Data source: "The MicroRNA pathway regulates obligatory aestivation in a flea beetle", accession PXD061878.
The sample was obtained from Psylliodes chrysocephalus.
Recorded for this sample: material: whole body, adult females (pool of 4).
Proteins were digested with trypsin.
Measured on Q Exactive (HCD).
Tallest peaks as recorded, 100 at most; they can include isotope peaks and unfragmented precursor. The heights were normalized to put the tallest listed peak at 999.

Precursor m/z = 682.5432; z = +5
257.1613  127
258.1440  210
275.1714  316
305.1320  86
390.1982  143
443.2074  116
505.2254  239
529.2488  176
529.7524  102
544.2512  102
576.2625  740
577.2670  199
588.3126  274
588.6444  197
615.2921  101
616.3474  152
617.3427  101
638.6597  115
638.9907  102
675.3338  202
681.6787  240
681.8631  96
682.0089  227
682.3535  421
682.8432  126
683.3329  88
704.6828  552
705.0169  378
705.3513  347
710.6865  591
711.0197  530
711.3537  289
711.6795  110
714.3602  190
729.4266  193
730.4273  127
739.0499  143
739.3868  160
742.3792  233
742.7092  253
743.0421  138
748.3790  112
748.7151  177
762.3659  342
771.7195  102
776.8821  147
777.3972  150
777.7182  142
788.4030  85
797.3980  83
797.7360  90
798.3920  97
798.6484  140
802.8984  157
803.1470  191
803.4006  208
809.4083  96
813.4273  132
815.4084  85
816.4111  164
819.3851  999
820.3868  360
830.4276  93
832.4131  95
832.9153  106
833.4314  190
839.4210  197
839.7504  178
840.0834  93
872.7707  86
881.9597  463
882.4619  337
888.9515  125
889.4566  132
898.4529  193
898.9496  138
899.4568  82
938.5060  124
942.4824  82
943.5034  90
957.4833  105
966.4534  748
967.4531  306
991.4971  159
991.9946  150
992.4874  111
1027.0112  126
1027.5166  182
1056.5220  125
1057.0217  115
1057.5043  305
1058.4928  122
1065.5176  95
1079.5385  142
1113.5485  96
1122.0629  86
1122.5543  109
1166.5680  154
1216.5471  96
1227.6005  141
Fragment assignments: 819.3851 is y8 | 966.4534 is y9 | 576.2625 is y5 | 820.3868 is y8 isotope | 762.3659 is y7 | 275.1714 is y2 | 967.4531 is y9 isotope | 505.2254 is y4 | 258.1440 is y2-NH3 | 675.3338 is y6 | 577.2670 is y5 isotope | 898.4529 is y16++ | 714.3602 is b14++ | 1027.5166 is y18++ isotope | 748.7151 is b20+++ isotope | 991.4971 is y17++ | 1166.5680 is y11 | 991.9946 is y17++ isotope | 777.3972 is b21+++ | 390.1982 is y3 | 1079.5385 is y10 | 898.9496 is y16++ isotope | 257.1613 is y2-H2O | 1027.0112 is y18++ | 443.2074 is FTGH internal | 748.3790 is b20+++ | 992.4874 is y17++ 2nd isotope | 798.3920 is b15-H2O++ | 832.4131 is y22+++ | 1122.0629 is b20++ | 815.4084 is b8 | 797.3980 is b8-H2O | 899.4568 is y16++ 2nd isotope
Proposed sequence: TVFTGHTAVVEDVAWHLLHESLFGSVADDQK
Certainty: firm
Formula: C154H230N40O48; Theoretical neutral mass: 3407.6786 Da; Bond coverage: 15 of 30; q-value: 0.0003; Protein's organism: Psylliodes chrysocephalus; Order not fixed by the main ion series: T1-A8, V10-V13, H16-E20, Q30-K31